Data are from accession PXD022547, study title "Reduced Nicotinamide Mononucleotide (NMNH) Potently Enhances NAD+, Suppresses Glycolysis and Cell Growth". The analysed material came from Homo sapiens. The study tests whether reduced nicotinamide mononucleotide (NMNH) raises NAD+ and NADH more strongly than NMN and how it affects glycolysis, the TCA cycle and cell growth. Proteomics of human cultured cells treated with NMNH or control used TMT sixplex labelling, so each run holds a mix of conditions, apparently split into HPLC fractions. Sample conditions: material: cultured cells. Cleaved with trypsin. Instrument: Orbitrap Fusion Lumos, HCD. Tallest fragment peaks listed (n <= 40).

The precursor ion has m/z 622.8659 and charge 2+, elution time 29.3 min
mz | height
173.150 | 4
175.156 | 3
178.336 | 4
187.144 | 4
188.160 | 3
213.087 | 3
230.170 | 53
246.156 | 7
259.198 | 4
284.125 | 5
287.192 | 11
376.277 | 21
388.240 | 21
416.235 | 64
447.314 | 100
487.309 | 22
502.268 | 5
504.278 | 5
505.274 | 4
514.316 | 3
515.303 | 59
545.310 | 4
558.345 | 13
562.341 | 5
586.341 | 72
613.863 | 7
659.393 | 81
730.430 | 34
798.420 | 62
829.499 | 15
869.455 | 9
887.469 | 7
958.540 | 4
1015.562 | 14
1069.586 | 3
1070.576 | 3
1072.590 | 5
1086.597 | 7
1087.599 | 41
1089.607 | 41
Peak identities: 447.314: y2, 659.393: y4, 586.341: b4, 416.235: b2, 798.420: b6, 515.303: b3, 230.170: intact tag, 730.430: y5, 487.309: a3, 376.277: y1, 388.240: a2, 829.499: y6, 558.345: a4, 287.192: b1, 869.455: b7, 613.863: precursor-H2O^2, 562.341: y3, 284.125: int(APD), 958.540: y7, 259.198: a1, 545.310: y3-NH3, 213.087: int(PD)
Leading candidate: [+229.1629]-GEVAPDAK[+229.1629]
Confidence in the match: 0.99
Elemental formula: C49[13C]8H95N11[15N]2O17; Matched intensity: 80%; Protein: Galectin-1 (LGALS1, P09382); Protein positions: 22-29; Protein's organism: Homo sapiens; Order taken from the database: none